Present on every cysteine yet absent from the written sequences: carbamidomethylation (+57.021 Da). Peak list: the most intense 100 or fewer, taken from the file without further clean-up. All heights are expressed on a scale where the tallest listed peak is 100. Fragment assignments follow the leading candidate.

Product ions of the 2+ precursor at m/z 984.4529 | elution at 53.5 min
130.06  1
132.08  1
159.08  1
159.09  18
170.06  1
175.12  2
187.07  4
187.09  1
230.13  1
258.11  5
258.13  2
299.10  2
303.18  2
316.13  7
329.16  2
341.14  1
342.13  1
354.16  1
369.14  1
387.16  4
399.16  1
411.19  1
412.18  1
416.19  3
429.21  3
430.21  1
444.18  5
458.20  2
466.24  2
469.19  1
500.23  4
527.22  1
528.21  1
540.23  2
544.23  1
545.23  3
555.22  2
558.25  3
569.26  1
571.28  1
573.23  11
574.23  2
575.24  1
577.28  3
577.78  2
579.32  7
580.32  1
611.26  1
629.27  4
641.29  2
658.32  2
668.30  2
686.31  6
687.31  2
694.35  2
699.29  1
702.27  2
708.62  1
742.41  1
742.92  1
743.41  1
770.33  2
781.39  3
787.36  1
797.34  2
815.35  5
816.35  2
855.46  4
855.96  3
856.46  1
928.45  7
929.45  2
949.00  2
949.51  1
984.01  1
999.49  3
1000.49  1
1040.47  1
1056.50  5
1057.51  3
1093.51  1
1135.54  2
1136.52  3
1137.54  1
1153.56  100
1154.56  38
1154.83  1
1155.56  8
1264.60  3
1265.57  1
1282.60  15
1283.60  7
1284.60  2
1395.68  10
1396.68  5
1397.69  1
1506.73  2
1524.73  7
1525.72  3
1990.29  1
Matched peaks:
ion	m/z
y1 +R	175.12
y2 +Q	303.18
y3 +Y	466.24
y4 +L	579.32
y5 +D	694.35
y7 +FS	928.45
y8 +A	999.49
y9 +G	1056.50
y10 +P	1153.56
y10²⁺	577.28
y11 +E	1282.60
y12 +L	1395.68
y13 +E	1524.73
b2 +DA	187.07
b3 +A	258.11
b4 +W	444.18
b5 +E	573.23
b6 +L	686.31
b7 +E	815.35
b10 +PGA	1040.47
y10-H2O	1135.54
y10-NH3	1136.52
y11-NH3	1265.57
b5-H2O	555.22
b6-H2O	668.30
b7-H2O	797.34
a2	159.08
a4	416.19
a5	545.23
a6	658.32
a7	787.36
internal WE	316.13
internal AAW	329.16
internal AWE	387.16
internal AAWE	458.20
internal WELE	558.25
internal PGAFSD	575.24
imm(W)	159.09
b5+i	574.23
y10²⁺+i	577.78
y4+i	580.32
b6+i	687.31
b7+i	816.35
y7+i	929.45
y8+i	1000.49
y9+i	1057.51
y10+i	1154.56
y10+2i	1155.56
y11+i	1283.60
y11+2i	1284.60
y12+i	1396.68
y12+2i	1397.69
y13+i	1525.72
Peptide call: DAAWELEPGAFSDLYQR (confidence 99%)
PTMs: none
Calculated monoisotopic mass: 1966.9061 Da
Mass error: -7.5 ppm
Backbone bonds with an ion: 14 of 16
Taxon: Homo sapiens
Precursor neutral mass: 1966.891 Da

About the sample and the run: Derived from Homo sapiens. Protease for the digest: trypsin. Fragmentation was done with HCD.